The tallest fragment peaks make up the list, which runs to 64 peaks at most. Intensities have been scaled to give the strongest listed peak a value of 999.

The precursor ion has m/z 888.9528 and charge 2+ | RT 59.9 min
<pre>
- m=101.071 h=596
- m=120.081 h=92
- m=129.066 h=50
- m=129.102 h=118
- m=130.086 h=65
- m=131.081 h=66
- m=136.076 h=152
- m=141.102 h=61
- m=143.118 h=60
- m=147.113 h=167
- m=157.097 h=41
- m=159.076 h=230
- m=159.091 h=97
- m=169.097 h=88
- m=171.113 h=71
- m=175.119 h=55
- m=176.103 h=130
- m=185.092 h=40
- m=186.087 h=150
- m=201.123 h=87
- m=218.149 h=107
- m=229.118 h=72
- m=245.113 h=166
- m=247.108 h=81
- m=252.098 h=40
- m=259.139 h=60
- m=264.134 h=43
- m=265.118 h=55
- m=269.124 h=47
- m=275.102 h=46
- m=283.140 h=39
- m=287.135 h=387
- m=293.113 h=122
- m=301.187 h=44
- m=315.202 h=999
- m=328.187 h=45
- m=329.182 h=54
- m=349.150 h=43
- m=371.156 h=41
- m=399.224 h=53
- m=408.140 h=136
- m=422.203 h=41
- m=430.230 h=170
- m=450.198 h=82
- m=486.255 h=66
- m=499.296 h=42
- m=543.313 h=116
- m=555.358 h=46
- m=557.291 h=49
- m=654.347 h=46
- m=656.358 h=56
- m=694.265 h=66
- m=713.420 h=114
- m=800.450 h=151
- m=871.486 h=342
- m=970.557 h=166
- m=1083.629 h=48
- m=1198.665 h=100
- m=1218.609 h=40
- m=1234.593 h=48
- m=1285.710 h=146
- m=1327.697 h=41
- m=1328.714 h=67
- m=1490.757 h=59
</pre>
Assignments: 147.113 is y(1)+ +K, 218.149 is y(2)+ +A, 315.202 is y(3)+ +P, 430.230 is y(4)+ +D, 543.313 is y(5)+ +L, 713.420 is y(7)+ +GI, 800.450 is y(8)+ +S, 871.486 is y(9)+ +A, 970.557 is y(10)+ +V, 1083.629 is y(11)+ +L, 1198.665 is y(12)+ +D, 1327.697 is y(13)+ +E, 159.076 is b(2)+ +TG, 287.135 is b(3)+ +Q, 450.198 is b(4)+ +Y, 694.265 is b(6)+ +ED, 1234.593 is b(12)+, 129.102 is y(1)-H2O+, 130.086 is y(1)-NH3+, 201.123 is y(2)-NH3+, 269.124 is b(3)-H2O+, 131.081 is a(2)+, 259.139 is a(3)+, 422.203 is a(4)+, 141.102 is int PA-CO, 143.118 is int VA-CO, 169.097 is int PA, 171.113 is int VA, 186.087 is int GQ, 229.118 is int DL, 265.118 is int YE-CO, 275.102 is int YE-H2O, 293.113 is int YE, 328.187 is int DLV, 329.182 is int ASGI, 349.150 is int GQY, 399.224 is int DLVA, 408.140 is int YED, 101.071 is Q immonium, 136.076 is Y immonium
Best match: TGQYEDLVASGILDPAK - high, 99%
Modifications: none | Monoisotopic mass: 1775.8941 Da | Intensity explained: 78% | Bond coverage: 14 of 16 | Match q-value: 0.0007 | From protein: Chaperonin GroEL 2 (groEL2, Q5N3T6) | Location: 483-499 | Measured neutral mass: 1775.891 Da | Termini: one end was not made by the enzyme

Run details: Sample: Synechococcus elongatus PCC 7942 = FACHB-805. The peptides result from digestion with trypsin. Spectra from Q Exactive.